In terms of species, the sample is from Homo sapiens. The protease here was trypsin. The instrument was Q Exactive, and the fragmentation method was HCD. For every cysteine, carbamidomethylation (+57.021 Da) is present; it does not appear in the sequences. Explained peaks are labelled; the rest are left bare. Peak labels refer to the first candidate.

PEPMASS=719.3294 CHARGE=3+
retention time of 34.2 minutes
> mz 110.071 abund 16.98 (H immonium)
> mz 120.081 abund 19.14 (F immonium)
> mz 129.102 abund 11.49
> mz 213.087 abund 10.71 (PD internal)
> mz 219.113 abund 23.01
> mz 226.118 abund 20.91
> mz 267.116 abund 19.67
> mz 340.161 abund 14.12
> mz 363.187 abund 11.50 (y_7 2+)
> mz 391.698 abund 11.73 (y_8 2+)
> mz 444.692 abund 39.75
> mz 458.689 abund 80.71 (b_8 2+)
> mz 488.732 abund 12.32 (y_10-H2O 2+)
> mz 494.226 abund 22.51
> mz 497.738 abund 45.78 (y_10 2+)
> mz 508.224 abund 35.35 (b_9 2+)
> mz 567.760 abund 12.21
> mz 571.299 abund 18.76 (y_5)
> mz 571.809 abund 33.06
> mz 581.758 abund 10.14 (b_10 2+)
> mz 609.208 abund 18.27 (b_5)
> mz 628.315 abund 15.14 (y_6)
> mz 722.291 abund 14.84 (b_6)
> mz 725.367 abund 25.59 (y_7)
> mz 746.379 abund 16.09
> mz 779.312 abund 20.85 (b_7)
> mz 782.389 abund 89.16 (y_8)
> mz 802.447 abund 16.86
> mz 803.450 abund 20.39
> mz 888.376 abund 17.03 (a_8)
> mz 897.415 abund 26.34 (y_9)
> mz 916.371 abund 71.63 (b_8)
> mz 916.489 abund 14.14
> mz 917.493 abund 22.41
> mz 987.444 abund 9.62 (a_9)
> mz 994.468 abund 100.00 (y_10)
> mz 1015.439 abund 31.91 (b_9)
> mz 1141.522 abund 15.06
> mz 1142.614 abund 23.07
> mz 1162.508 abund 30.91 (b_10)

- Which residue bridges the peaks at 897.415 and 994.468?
  gap=97.053; residue=proline (P); residue mass=97.053

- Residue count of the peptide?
  A total of 20 residues.

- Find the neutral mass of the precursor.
  With 1.00728 as the proton mass, (m/z − 1.00728) × 3 = 2154.966 Da.

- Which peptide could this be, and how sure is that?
  [-17.0265]-QCEAHLGHVFPDGPGPNGQR
Confidence: 0.99

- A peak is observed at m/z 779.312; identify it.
  m/z 779.312, ion b_7, the first 7 residues (QCEAHLG), charge 1+.

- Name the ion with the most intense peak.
  Ion: y_10. m/z: 994.468. Corresponds to the last 10 residues (PDGPGPNGQR), charge 1+.